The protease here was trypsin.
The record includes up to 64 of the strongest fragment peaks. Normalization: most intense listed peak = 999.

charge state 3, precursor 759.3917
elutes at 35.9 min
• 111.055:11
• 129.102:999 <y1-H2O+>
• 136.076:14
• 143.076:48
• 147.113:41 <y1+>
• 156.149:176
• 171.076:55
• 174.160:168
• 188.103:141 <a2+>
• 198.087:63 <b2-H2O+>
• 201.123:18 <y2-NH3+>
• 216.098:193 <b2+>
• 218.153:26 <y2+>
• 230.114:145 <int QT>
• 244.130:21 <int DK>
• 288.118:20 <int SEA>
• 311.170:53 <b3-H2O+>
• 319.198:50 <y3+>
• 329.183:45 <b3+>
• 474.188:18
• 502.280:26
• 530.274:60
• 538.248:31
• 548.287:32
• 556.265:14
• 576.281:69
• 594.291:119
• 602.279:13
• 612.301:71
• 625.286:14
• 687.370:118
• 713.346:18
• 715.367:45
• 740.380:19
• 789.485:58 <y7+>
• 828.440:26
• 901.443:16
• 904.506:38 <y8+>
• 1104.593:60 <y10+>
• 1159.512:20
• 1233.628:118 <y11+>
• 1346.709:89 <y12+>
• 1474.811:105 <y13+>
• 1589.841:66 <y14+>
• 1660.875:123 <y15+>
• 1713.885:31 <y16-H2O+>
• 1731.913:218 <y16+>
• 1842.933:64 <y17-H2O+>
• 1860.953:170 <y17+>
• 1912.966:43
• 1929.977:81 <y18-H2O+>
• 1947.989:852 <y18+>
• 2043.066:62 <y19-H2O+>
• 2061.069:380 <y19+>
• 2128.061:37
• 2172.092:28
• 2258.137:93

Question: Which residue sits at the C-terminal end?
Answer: K, lysine.

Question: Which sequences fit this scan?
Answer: NTLSEAADKIEEADKQTLTAK - 99%

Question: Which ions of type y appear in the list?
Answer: y1, y2, y3, y7, y8, y10, y11, y12, y13, y14, y15, y16, y17, y18 and y19.

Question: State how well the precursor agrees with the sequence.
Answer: Theoretical m/z = 759.3921, thus error = -0.5 ppm.

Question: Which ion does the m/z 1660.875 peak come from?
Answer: mz=1660.875; ion=y15+; description=the last 15 residues (ADKIEEADKQTLTAK), charge 1+